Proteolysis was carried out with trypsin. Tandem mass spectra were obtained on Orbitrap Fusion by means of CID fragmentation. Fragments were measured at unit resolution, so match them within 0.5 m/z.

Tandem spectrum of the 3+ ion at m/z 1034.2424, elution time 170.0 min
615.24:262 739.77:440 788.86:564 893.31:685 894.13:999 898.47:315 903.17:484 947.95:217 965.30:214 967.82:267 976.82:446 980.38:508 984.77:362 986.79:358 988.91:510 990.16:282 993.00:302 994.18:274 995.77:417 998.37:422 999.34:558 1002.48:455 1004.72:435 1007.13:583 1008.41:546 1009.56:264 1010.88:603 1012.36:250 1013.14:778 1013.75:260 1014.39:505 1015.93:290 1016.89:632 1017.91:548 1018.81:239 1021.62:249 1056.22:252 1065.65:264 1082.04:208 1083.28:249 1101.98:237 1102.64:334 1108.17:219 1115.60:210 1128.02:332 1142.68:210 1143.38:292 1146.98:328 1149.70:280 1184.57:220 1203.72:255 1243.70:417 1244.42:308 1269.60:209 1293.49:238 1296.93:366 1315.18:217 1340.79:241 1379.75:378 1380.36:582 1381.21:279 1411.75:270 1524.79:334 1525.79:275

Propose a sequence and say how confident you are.
1) [TMT6plex]-IPGSAVLIFNVHVIDFHNPADVVEIR	99%

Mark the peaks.
y5 at 615.24 | b13++ at 788.86 | y8 at 898.47 | b15++ at 903.17 | b16-H2O++ at 967.82 | b16++ at 976.82 | y9 at 1012.36 | b18++ at 1101.98 | y10 at 1149.70 | b21++ at 1243.70 | b22++ at 1293.49 | b11 at 1340.79 | y25++ at 1379.75 | y12 at 1411.75 | y13 at 1524.79 | y13 iso1 at 1525.79

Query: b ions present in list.
b11, b13, b15, b16, b18, b21 and b22.

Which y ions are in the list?
y5, y8, y9, y10, y12, y13 and y25.

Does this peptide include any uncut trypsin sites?
No.